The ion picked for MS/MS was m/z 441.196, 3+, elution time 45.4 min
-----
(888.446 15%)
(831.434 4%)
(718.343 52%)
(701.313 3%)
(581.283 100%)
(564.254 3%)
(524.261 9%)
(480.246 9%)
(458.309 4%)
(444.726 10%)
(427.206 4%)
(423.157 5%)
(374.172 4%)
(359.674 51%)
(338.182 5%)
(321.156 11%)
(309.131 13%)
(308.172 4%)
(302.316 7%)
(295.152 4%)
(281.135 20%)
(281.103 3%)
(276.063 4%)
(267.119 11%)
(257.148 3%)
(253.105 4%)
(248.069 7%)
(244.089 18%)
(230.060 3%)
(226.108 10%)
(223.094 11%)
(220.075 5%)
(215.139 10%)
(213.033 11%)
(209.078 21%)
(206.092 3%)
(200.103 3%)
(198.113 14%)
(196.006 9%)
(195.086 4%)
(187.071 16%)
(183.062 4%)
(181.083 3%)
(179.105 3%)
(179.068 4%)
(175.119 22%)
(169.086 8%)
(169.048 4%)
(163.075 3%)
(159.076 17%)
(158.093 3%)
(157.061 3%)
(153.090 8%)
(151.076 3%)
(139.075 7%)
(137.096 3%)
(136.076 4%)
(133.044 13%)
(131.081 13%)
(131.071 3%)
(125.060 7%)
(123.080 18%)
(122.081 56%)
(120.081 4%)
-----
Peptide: SC(cam)DAGLHGWYR
Confidence: 99%
PTMs: carbamidomethylation on C2
Explained intensity: 52%
Measured neutral mass: 1320.566 Da
Termini: one end was not made by the enzyme
Peak labels: 175.119 y1, 338.182 y2, 524.261 y3, 581.283 y4, 718.343 y5, 359.674 y5 2+, 888.446 y7, 444.726 y7 2+, 480.246 y8 2+, 248.069 b2, 158.093 y1-NH3, 321.156 y2-NH3, 564.254 y4-NH3, 701.313 y5-NH3, 230.060 b2-H2O, 220.075 a2, 159.076 int DA-CO, 187.071 int DA, 195.086 int HG, 276.063 int C(cam)D, 308.172 int GLH, 133.044 immonium C(cam), 136.076 immonium Y

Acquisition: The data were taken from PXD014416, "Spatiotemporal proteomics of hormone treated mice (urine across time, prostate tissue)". The sample was obtained from Mus musculus. Conditions of this sample: material: urine; treatment: untreated (before hormone pellet); time: 0 weeks. The proteins were cleaved with trypsin. Acquisition details: instrument Q Exactive, fragmentation HCD.